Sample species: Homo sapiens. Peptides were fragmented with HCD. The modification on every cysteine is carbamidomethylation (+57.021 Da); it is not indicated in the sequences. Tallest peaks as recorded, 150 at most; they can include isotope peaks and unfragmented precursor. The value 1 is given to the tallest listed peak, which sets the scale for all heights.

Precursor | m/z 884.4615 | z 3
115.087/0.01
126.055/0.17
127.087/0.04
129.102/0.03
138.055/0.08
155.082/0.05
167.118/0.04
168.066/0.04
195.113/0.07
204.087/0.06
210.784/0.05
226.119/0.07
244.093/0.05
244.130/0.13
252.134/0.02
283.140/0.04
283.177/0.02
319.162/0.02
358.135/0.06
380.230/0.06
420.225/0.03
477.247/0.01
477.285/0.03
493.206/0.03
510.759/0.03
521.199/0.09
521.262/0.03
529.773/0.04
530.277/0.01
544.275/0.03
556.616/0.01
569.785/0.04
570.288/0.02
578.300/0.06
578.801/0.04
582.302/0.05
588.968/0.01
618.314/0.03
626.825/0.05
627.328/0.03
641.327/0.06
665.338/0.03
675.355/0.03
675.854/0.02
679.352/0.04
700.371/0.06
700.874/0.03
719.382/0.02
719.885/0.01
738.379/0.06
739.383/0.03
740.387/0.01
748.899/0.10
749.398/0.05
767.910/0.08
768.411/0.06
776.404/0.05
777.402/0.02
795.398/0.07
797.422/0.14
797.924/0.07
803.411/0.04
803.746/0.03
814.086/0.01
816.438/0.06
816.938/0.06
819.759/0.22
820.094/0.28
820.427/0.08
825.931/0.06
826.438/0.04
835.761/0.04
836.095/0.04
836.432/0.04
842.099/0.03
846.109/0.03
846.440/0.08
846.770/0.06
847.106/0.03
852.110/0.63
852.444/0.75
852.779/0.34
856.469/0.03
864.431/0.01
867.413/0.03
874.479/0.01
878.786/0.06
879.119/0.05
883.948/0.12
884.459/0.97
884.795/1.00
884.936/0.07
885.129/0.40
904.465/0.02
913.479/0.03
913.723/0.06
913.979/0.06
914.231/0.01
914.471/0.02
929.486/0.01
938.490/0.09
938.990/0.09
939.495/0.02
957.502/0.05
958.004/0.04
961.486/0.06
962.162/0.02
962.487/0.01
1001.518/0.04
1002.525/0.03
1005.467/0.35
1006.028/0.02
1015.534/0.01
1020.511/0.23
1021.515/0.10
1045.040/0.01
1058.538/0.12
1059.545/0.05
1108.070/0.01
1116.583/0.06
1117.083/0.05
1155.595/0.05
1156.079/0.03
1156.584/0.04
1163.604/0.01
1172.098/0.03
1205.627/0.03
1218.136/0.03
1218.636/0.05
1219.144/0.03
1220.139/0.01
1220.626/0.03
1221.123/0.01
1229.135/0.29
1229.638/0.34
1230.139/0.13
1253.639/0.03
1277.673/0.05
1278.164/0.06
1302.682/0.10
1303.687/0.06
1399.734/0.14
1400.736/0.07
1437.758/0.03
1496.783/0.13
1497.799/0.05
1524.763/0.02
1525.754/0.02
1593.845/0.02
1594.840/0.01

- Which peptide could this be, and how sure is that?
  PPPQGGNKPQGPPPPGKPQGPPPQGDK (confidence 99%)

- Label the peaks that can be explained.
  319.162 = y3, 544.275 = y5, 641.327 = y6, 738.379 = y7, 795.398 = y8, 1020.511 = y10, 510.759 = y10²⁺, 1205.627 = y12, 1302.682 = y13, 1399.734 = y14, 700.371 = y14²⁺, 1496.783 = y15, 748.899 = y15²⁺, 1593.845 = y16, 797.422 = y16²⁺, 825.931 = y17²⁺, 938.490 = y19²⁺, 1116.583 = y23²⁺, 1229.135 = y25²⁺, 819.759 = y25³⁺, 1277.673 = y26²⁺, 852.110 = y26³⁺, 195.113 = b2, 420.225 = b4, 477.247 = b5, 776.404 = b8, 1001.518 = b10, 1058.538 = b11, 529.773 = b11²⁺, 1155.595 = b12, 578.300 = b12²⁺, 626.825 = b13²⁺, 675.355 = b14²⁺, 816.438 = b17²⁺, 957.502 = b20²⁺, 1006.028 = b21²⁺, 129.102 = y1-H2O, 244.130 = y2-H2O, 929.486 = y19-H2O²⁺, 1108.070 = y23-NH3²⁺, 1172.098 = y24-NH3²⁺, 1220.626 = y25-NH3²⁺, 521.262 = b11-NH3²⁺, 569.785 = b12-NH3²⁺, 618.314 = b13-NH3²⁺, 167.118 = a2, 878.786 = p-NH3³⁺, 884.459 = p³⁺, 127.087 = internal GP-CO, 155.082 = internal GP, 226.119 = internal PQ, 252.134 = internal GPP, 283.140 = internal PQG, 283.177 = internal PGK, 380.230 = internal PPGK, 477.285 = internal PPPGK, 582.302 = internal PQGGNK, 530.277 = b11²⁺ isotope, 570.288 = b12-NH3²⁺ isotope, 578.801 = b12²⁺ isotope, 627.328 = b13²⁺ isotope, 675.854 = b14²⁺ isotope, 700.874 = y14²⁺ isotope, 739.383 = y7 isotope, 740.387 = y7 2nd isotope, 749.398 = y15²⁺ isotope, 777.402 = b8 isotope, 797.924 = y16²⁺ isotope, 816.938 = b17²⁺ isotope, 820.094 = y25³⁺ isotope, 820.427 = y25³⁺ 2nd isotope, 826.438 = y17²⁺ isotope, 852.444 = y26³⁺ isotope, 852.779 = y26³⁺ 2nd isotope, 879.119 = p-NH3³⁺ isotope, 884.795 = p³⁺ isotope, 885.129 = p³⁺ 2nd isotope, 938.990 = y19²⁺ isotope, 939.495 = y19²⁺ 2nd isotope, 958.004 = b20²⁺ isotope, 1002.525 = b10 isotope, 1021.515 = y10 isotope, 1059.545 = b11 isotope, 1117.083 = y23²⁺ isotope, 1221.123 = y25-NH3²⁺ isotope, 1229.638 = y25²⁺ isotope, 1230.139 = y25²⁺ 2nd isotope, 1278.164 = y26²⁺ isotope, 1303.687 = y13 isotope, 1400.736 = y14 isotope, 1497.799 = y15 isotope, 1594.840 = y16 isotope